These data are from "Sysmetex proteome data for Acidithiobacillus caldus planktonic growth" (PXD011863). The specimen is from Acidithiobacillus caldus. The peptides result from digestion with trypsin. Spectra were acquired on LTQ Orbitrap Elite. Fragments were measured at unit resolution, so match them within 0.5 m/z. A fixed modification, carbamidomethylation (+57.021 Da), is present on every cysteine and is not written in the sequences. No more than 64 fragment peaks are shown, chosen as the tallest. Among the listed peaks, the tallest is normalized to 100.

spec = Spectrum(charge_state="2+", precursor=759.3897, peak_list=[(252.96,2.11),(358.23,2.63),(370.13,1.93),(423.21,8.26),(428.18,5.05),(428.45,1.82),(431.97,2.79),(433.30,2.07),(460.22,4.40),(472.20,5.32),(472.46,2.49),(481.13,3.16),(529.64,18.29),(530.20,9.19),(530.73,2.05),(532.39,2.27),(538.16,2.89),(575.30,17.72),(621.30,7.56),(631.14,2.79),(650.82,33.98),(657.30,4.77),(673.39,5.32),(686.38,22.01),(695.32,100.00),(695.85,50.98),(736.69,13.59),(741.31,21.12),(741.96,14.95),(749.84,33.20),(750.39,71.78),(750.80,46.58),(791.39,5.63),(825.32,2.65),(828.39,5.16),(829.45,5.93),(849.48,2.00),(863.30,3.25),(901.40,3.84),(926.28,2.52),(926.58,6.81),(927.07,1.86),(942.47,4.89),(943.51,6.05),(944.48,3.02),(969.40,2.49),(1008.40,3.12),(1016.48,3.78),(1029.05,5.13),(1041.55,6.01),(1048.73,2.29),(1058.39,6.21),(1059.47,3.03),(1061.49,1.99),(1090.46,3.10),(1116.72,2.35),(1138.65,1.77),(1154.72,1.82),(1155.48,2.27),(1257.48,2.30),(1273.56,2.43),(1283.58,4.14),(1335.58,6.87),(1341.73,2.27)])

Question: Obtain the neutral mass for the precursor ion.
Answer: The m/z less the proton mass (1.00728), all multiplied by 2, is 1516.765 Da.

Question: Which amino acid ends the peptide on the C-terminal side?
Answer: That is lysine (K).

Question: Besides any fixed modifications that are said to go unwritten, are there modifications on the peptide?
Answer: None.

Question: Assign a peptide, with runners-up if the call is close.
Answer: RAAEMLRDDLEAK [very high, 99%]

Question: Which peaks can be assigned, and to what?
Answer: 428.18 (b4+); 460.22 (y4+); 529.64 (b9++); 575.30 (y5+); 650.82 (b11++); 686.38 (b12++); 750.39 (p-H2O++); 829.45 (y7-NH3+); 926.28 (b8-NH3+); 942.47 (y8-NH3+); 943.51 (b8+); 944.48 (b8+ 13C); 1041.55 (b9-NH3+); 1058.39 (b9+); 1059.47 (b9+ 13C); 1090.46 (y9+); 1273.56 (y11-NH3+); 1283.58 (b11-NH3+)

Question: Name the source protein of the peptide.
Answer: Flagellar motor switch protein FliG (BAE27_04705, A0A1E7YPB6), residues 286 to 298.

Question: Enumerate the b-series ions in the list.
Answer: b4, b8, b9, b11 and b12.

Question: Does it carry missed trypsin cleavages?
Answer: The enzyme failed to cut after R1 and R7, giving a count of 2.